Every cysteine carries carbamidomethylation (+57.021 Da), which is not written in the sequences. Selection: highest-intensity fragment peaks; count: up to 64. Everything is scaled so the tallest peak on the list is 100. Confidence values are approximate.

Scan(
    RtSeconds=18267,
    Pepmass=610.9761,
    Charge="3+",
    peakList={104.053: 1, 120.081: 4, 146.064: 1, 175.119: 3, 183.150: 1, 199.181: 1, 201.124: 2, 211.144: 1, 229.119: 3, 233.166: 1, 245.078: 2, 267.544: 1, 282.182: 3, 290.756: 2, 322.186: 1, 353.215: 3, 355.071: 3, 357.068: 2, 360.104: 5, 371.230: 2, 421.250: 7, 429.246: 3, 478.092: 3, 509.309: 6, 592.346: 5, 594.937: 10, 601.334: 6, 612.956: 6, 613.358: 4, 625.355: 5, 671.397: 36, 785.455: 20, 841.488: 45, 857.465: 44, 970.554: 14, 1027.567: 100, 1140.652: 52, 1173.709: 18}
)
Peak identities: 175.119 (y(1)), 322.186 (y(2)), 421.250 (y(3)), 671.397 (y(5)), 857.465 (y(7)), 970.554 (y(8)), 1027.567 (y(9)), 1140.652 (y(10)), 201.124 (internal DL-CO), 229.119 (internal DL), 245.078 (internal DE), 360.104 (internal DED), 104.053 (immonium M), 120.081 (immonium F)
Candidate: MSDEDLLGIADHLVFR, 0.99
Elemental formula: C80H127N21O26S; Monoisotopic mass: 1829.8982 Da; Precursor mass error: +4.5 ppm; Backbone bonds with an ion: 8 of 15; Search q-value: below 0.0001; Precursor neutral mass: 1829.906 Da

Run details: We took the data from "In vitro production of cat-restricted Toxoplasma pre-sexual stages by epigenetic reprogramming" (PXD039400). The study's record names Homo sapiens and Toxoplasma gondii RH. Sample conditions: strain: RH AP2XII-1 mAID / AP2XI-2 mAID; material: infected human foreskin fibroblast cells; genotype: AP2XII-1 and AP2XI-2 conditional double knockdown (auxin-inducible degron); treatment: indole-3-acetic acid (AP2 depletion); time: 48 h; medium: DMEM with 10% fetal bovine serum. Protease for the digest: trypsin. The mass spectrometer used for acquisition was Q Exactive HF.